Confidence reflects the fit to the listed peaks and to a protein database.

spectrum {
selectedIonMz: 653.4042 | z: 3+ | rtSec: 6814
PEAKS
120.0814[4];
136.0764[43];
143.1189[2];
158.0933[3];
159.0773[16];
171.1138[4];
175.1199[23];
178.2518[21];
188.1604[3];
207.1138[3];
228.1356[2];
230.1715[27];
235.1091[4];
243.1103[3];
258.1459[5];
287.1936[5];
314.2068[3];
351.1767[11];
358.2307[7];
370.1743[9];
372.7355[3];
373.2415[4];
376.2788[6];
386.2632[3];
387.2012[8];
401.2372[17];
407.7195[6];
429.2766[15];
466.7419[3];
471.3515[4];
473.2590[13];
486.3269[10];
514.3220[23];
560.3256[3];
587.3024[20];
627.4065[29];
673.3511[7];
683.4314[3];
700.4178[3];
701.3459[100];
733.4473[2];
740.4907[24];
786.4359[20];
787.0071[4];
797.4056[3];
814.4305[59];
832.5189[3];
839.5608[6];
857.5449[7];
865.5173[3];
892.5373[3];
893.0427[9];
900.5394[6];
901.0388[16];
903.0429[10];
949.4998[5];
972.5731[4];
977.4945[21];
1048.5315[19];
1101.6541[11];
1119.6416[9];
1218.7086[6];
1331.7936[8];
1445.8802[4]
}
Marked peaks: y1+ 175.1199, y3+ 387.2012, y4++ 372.7355, y5+ 857.5449, y5++ 429.2766, y6+ 972.5731, y7+ 1119.6416, y7++ 560.3256, y8+ 1218.7086, y9+ 1331.7936, b1+ 287.1936, b2+ 401.2372, b3+ 514.3220, b4+ 627.4065, b5+ 740.4907, b6+ 839.5608, b8+ 1101.6541, b12++ 892.5373, y1-NH3+ 158.0933, y3-NH3+ 370.1743, a2+ 373.2415, a3+ 486.3269, DLK[TMT6plex]P internal 683.4314, FDLK[TMT6plex] internal 733.4473, imm F 120.0814, intact tag 230.1715
Proposed sequence: [TMT6plex]-GNILLVFDLK[TMT6plex]PDR
Match confidence: almost certain, 99%
Not ruled out: none close
PTMs: a TMT 6/10/11-plex tag on the N-terminus and a TMT 6/10/11-plex tag on K10 | Formula: C85[13C]8H154N20[15N]2O23 | Calculated mass: 1957.1766 Da | Precursor error: +7.2 ppm | From protein: O-antigen polymerase (Dhaf_4478, B8FWI1) | Protein positions: 419-431 | Organism: Desulfitobacterium hafniense | Observed mass: 1957.191 Da

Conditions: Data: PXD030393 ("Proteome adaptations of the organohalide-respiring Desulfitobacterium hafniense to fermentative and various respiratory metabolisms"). The sample was sourced from Desulfitobacterium hafniense DCB-2. Recorded for this sample: strain: DCB-2; material: cells; extract: OFF-Gel peptide fraction; fraction: 07. Enzyme: trypsin. These are HCD spectra acquired on Orbitrap Fusion Lumos.